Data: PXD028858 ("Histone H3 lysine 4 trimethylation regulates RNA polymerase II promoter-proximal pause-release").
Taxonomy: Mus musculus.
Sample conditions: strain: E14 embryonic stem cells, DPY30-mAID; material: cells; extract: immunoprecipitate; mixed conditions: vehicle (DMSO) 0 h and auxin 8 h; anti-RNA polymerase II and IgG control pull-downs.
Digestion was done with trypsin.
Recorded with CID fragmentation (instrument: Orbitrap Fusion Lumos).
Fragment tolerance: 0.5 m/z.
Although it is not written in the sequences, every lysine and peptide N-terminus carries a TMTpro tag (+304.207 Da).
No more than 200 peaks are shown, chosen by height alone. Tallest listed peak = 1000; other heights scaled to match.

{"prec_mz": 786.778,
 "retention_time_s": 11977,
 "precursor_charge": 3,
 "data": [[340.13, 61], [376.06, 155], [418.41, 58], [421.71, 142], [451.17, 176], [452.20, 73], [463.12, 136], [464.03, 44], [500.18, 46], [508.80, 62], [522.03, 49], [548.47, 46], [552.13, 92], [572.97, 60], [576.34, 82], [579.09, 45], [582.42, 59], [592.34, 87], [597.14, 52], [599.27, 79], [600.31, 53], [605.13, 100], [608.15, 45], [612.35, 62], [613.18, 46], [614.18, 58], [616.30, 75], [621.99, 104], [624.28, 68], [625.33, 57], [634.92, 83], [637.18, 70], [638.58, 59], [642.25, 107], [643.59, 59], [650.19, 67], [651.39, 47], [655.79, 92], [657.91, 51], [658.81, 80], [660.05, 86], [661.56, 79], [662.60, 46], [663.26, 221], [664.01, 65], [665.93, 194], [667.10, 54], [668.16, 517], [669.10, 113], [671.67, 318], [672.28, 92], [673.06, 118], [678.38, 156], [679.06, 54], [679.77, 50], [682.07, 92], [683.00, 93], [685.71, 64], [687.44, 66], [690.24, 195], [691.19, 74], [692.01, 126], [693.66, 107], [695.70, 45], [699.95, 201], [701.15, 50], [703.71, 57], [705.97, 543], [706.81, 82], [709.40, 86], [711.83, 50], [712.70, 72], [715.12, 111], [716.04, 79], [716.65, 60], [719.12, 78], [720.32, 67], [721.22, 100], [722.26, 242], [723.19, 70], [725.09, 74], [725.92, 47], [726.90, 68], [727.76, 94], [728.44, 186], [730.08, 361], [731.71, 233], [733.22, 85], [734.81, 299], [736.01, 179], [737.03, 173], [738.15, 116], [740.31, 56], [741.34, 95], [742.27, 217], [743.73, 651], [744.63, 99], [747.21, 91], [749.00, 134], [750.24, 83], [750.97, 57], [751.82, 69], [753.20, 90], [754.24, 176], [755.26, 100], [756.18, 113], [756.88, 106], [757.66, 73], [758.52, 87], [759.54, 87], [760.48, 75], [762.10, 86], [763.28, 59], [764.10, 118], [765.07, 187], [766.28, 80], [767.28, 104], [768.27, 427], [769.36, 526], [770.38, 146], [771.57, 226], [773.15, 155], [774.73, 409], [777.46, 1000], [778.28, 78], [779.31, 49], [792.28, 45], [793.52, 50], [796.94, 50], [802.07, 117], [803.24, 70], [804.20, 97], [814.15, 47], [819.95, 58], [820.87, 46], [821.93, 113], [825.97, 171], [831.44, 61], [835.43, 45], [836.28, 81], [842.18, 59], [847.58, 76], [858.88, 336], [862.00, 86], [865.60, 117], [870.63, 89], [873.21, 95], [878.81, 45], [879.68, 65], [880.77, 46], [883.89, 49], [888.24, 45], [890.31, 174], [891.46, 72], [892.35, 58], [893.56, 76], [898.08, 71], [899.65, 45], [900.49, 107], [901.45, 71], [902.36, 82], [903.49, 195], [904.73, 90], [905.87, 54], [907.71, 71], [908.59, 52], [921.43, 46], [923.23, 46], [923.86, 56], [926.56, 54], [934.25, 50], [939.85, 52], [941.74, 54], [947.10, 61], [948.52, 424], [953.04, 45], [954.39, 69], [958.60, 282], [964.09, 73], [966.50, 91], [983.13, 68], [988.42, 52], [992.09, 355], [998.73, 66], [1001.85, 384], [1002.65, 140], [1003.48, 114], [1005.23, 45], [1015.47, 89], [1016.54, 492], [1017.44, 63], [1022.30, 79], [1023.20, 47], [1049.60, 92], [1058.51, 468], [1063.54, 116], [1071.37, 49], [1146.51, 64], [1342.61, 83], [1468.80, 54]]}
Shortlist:
1. IIEENIPELLSLNLSSNR	0.85
Mods: only the fixed ones
Formula: C97[13C]7H177N25[15N]2O34
Theoretical neutral mass: 2357.3127 Da
Explained intensity: 17%
Species: Mus musculus
Observed mass: 2357.312 Da
Order taken from the database: I1-N5, P7-L9, S11-L12, S16-R18
Fragment annotation: y(3) = 376.06 | y(4) = 463.12 | y(4) iso1 = 464.03 | y(5) = 576.34 | y(12)++ = 671.67 | b(9)++ = 678.38 | y(6) = 690.24 | y(6) iso1 = 691.19 | y(13)++ = 728.44 | b(10)++ = 734.81 | b(11)-H2O++ = 769.36 | y(8) = 890.31 | y(8) iso1 = 891.46 | b(5) = 903.49 | b(14)++ = 948.52 | b(15)++ = 992.09 | b(6) = 1016.54 | b(6) iso1 = 1017.44 | y(12) = 1342.61 | b(10) = 1468.80